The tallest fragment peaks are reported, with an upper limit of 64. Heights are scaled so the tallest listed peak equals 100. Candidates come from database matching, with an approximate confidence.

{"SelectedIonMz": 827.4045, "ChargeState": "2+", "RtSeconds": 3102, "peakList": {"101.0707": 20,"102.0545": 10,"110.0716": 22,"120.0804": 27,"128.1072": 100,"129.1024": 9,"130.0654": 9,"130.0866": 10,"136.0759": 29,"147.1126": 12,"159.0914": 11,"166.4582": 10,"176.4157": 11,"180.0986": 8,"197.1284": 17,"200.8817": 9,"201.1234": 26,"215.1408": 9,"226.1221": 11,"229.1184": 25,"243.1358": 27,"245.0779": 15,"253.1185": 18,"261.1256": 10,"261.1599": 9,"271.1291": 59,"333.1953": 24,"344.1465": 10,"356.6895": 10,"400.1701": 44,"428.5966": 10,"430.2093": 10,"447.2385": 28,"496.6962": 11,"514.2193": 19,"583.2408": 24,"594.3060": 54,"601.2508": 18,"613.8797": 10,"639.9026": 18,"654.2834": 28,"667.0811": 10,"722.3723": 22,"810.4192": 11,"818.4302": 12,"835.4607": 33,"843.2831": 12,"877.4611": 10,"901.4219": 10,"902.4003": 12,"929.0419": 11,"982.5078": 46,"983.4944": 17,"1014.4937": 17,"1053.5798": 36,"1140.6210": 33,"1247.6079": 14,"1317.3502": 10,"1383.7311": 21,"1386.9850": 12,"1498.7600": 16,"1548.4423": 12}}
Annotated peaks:
147.11,y1
333.20,y2
447.24,y3
594.31,y4
722.37,y5
835.46,y6
982.51,y7
1053.58,y8
271.13,b2
400.17,b3
514.22,b4
601.25,b5
129.10,y1-18
130.09,y1-17
430.21,y3-17
818.43,y6-17
253.12,b2-18
583.24,b5-18
654.28,b6-18
128.11,a1
243.14,a2
245.08,DE internal
261.16,FL internal
101.07,imm(Q)
102.05,imm(E)
120.08,imm(F)
159.09,imm(W)
Candidate sequences:
  [Acetyl]-LDENSAFLQFNWK: 0.99
PTMs: acetylation on the N-terminus
Theoretical neutral mass: 1652.7835 Da
Explained intensity: 60%
Protein match: Spectrin alpha chain, non-erythrocytic 1 (SPTAN1, Q13813)
Protein positions: 1972-1984
Organism: Homo sapiens
Observed mass: 1652.794 Da
Stretches of unproven order: L1-D2

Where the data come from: Sample source (organism): Homo sapiens. Digest: trypsin. Fragmentation was carried out by HCD.